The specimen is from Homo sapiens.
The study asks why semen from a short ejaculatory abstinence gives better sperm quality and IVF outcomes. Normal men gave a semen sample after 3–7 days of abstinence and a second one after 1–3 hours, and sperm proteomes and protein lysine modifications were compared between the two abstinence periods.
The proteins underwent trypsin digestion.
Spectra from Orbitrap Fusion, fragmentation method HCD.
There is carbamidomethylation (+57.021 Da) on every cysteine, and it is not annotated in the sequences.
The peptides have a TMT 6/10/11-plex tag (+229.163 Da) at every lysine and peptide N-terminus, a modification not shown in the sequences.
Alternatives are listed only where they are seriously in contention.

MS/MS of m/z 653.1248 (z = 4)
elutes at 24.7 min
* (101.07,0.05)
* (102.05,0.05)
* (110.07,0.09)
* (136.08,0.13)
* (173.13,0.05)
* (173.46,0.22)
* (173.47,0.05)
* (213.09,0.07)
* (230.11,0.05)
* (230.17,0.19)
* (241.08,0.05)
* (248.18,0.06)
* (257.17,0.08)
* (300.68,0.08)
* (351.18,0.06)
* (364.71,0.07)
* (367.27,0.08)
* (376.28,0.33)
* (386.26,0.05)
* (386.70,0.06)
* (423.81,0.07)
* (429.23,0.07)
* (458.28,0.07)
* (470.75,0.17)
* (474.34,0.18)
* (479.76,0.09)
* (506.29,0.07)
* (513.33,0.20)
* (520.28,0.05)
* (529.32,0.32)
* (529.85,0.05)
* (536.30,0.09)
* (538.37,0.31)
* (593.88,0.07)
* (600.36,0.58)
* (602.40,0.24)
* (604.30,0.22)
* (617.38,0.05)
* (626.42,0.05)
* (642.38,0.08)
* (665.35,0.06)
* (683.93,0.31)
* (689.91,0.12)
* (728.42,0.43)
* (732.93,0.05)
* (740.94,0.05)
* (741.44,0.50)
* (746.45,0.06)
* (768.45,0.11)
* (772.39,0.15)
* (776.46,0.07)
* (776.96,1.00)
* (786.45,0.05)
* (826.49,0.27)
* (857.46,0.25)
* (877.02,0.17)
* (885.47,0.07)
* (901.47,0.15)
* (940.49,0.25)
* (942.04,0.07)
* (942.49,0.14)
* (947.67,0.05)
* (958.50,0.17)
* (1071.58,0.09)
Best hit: VEAAQETVADYQQTIKK
Confidence in the match: very high, 99%
PTMs: only the fixed ones | Molecular formula: C107[13C]12H196N25[15N]3O36 | Error: +0.8 ppm | Backbone bonds with an ion: 15 of 16 | Neutral mass: 2608.470 Da | Order not fixed by the main ion series: V1-E2
Fragment matches: 376.28 (y1); 367.27 (y2^2); 423.81 (y3^2); 947.67 (y4); 474.34 (y4^2); 538.37 (y5^2); 602.40 (y6^2); 683.93 (y7^2); 741.44 (y8^2); 776.96 (y9^2); 826.49 (y10^2); 877.02 (y11^2); 458.28 (b2); 529.32 (b3); 600.36 (b4); 728.42 (b5); 857.46 (b6); 958.50 (b7); 529.85 (y5-NH3^2); 593.88 (y6-NH3^2); 732.93 (y8-NH3^2); 768.45 (y9-NH3^2); 940.49 (b7-H2O); 230.11 (internal QT); 101.07 (imm Q); 102.05 (imm E); 136.08 (imm Y); 230.17 (whole tag)
Looks chimeric with: EMNPALGIDCLHK (3+), giving 513.33 (y2); 604.30 (b3); 626.42 (y3); 772.39 (b5); 786.45 (y4); 885.47 (b6); 901.47 (y5); 942.49 (b7); 1071.58 (y7)